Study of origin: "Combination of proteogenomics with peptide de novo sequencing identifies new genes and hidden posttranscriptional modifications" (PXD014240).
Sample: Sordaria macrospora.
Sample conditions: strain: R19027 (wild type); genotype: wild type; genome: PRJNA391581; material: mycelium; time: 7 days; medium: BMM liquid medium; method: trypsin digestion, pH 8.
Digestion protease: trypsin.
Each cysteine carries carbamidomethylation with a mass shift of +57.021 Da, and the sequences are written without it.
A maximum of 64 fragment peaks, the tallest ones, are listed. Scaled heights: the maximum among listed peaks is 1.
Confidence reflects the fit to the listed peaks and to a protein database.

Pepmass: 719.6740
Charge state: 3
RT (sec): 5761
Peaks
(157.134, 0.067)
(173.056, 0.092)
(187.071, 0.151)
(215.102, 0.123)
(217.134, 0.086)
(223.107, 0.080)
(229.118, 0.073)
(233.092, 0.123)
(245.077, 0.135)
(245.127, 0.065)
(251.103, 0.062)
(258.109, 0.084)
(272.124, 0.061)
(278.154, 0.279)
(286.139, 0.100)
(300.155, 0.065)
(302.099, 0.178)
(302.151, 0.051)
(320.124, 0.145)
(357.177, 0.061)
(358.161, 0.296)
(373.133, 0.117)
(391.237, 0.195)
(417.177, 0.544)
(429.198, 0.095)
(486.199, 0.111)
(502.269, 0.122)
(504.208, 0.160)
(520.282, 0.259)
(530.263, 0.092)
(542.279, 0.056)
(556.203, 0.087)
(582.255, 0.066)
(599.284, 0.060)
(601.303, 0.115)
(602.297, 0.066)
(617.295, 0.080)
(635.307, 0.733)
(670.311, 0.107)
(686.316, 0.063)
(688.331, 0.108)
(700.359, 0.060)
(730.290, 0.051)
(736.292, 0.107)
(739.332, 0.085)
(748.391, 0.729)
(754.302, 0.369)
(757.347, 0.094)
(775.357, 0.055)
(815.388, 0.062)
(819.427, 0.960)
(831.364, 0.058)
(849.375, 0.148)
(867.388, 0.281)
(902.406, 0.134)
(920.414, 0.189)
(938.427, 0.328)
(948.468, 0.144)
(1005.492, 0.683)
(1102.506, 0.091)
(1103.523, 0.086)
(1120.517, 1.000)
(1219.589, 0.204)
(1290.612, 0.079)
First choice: YSSPFGDLAVDGEAIDELMK
Estimated probability: 99%
PTMs: none
Calculated monoisotopic mass: 2155.9984 Da
Precursor error: +0.8 ppm
Intensity explained: 85%
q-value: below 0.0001
Protein match: MEMO1 protein (SMACR_07390, A0A8S8ZME7)
Order not fixed by the main ion series: Y1-S2, S3-F5, G6-D7, M19-K20
Assignments:
173.056 GD internal
187.071 GE internal
215.102 VD internal
217.134 PF-CO internal
223.107 a2+
229.118 DL internal
233.092 b2-H2O+
245.077 DE internal
245.127 PF internal
251.103 b2+
258.109 GEA internal
272.124 SSP internal
278.154 y2+
286.139 GDL internal
300.155 DLA internal
302.099 DGE internal
302.151 PFG internal
320.124 b3-H2O+
357.177 GDLA internal
358.161 IDE internal
373.133 DGEA internal
391.237 y3+
417.177 b4-H2O+
429.198 EAID internal
502.269 y4-H2O+
520.282 y4+
530.263 PFGDL internal
582.255 b5+
617.295 y5-H2O+
635.307 y5+
736.292 b7-H2O+
748.391 y6+
754.302 b7+
819.427 y7+
849.375 b8-H2O+
867.388 b8+
920.414 b9-H2O+
938.427 b9+
948.468 y8+
1005.492 y9+
1102.506 y10-H2O+
1120.517 y10+
1219.589 y11+
1290.612 y12+